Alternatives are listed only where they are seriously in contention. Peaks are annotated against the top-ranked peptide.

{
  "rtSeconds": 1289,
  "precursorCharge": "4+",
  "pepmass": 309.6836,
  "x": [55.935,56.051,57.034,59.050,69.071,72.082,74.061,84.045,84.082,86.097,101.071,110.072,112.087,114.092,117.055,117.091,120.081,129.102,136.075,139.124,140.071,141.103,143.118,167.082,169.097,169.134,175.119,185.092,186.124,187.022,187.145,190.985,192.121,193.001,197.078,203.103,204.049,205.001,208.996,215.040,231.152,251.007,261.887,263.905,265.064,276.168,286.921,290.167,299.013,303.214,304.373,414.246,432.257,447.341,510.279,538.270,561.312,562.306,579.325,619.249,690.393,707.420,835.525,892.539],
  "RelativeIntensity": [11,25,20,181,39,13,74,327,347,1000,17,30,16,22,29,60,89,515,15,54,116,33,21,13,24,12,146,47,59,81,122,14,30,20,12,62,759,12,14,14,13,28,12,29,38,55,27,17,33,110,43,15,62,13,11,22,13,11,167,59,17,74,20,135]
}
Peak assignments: {"y1+ +R": 175.119, "y2+ +K": 303.214, "y3+ +E": 432.257, "y4+ +F": 579.325, "y4++": 290.167, "y5+ +K": 707.420, "y7+ +GK": 892.539, "y3-H2O+": 414.246, "y4-H2O+": 561.312, "y5-NH3+": 690.393, "a2+": 203.103, "immonium T": 74.061, "immonium E-H2O": 84.045, "immonium K-NH3": 84.082, "immonium L/I": 86.097, "immonium R-NH3": 112.087, "immonium F": 120.081}
Candidate: ETIGKKFEKR (confidence 0.99)
Modifications: none
Molecular formula: C55H94N16O16
Precursor mass error: +1.6 ppm
Explained intensity: 48%
Bonds covered: 6 of 9
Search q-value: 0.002
Residues the ladder does not order: E1-I3, G4-K5

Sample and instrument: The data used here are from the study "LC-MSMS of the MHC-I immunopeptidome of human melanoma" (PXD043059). Material from Homo sapiens was analysed. Experimental condition: extract: MHC class I immunoprecipitated peptides. Protease: none. Measurements were performed with orbitrap as the instrument.